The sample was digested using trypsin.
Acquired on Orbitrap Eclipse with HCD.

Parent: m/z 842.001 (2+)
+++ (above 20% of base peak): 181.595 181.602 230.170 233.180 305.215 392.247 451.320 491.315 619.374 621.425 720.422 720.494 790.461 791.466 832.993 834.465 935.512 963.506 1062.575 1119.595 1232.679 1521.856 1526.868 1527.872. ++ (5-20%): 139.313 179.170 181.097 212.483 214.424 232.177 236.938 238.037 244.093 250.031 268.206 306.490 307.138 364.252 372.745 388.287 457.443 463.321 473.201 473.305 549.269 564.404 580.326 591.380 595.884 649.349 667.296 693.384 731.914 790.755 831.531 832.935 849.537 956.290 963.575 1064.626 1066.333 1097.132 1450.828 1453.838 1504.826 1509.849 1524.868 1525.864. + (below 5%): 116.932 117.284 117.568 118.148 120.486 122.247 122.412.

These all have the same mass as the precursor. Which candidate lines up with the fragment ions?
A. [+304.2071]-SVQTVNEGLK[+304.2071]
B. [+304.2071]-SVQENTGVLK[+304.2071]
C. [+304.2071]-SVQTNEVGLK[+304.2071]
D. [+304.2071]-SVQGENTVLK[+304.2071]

C
A count of matched b and y ions gives 12 for A, 10 for B, 16 for C and 8 for D.

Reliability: 0.99
What each peak is: {"y3": 621.43, "y1": 451.32, "b1": 392.25, "b6": 963.51, "b3": 619.37, "b7": 1062.58, "cleaved tag": 305.22, "b8": 1119.60, "b2": 491.32, "y4": 720.49, "b5": 834.47, "b4": 720.42, "a6": 935.51, "parent-H2O++": 832.99, "b9": 1232.68, "a2": 463.32, "y5": 849.54, "y2": 564.40, "y7": 1064.63, "y6": 963.58, "internal NE": 244.09, "a1": 364.25, "a3": 591.38, "y5-H2O": 831.53, "internal QTNE": 473.20, "b2-H2O": 473.31}